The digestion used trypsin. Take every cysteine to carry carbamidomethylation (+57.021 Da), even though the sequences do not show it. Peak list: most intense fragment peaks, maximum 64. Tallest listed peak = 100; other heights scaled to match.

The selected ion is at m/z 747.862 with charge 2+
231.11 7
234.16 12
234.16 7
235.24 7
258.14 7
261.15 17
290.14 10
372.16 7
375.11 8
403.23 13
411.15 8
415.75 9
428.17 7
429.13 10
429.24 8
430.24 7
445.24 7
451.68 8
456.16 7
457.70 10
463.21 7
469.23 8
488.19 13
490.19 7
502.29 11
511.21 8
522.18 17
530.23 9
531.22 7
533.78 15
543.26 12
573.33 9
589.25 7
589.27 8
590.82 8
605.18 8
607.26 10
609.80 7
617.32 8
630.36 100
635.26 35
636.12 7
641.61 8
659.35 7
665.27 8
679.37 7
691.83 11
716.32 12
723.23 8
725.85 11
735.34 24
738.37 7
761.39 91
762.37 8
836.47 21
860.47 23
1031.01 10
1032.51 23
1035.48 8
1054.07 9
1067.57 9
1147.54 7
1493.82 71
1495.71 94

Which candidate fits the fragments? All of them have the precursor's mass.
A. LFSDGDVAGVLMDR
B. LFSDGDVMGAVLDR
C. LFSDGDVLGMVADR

LFSDGDVMGAVLDR, labeled B.

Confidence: 0.99
Interpreted peaks: [(290.14, "y2"), (403.23, "y3"), (502.29, "y4"), (573.33, "y5"), (630.36, "y6"), (761.39, "y7"), (860.47, "y8"), (1032.51, "y10"), (1147.54, "y11"), (261.15, "b2"), (463.21, "b4"), (635.26, "b6"), (716.32, "b7-H2O"), (607.26, "a6"), (375.11, "int(SDGD)")]